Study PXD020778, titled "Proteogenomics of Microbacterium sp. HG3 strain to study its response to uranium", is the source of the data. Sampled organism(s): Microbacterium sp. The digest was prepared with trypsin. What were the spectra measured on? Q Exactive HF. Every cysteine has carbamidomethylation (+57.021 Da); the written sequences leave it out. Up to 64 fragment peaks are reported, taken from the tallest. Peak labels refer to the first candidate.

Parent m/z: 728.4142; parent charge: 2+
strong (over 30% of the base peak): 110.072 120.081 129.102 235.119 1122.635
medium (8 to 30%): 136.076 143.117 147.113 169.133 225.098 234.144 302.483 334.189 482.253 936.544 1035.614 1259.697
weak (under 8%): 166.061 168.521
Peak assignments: 147.113 [y1 +K] | 234.144 [y2 +S] | 482.253 [y4 +FT] | 936.544 [y8] | 1035.614 [y9 +V] | 1122.635 [y10 +S] | 1259.697 [y11 +H] | 334.189 [b3 +VPH] | 129.102 [y1-H2O] | 169.133 [a2] | 225.098 [internal-HS] | 235.119 [internal-PH] | 110.072 [immonium H] | 120.081 [immonium F]
Candidate sequences:
#1 VPHSVLVELFTSK [99%]
Elemental formula: C68H110N16O19 | Calculated monoisotopic mass: 1454.8133 Da | Mass error: +0.4 ppm | Share of listed intensity explained: 89% | Backbone bonds with an ion: 7 of 12 | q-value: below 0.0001 | Order not fixed by the main ion series: V1-P2, L6-L9, F10-T11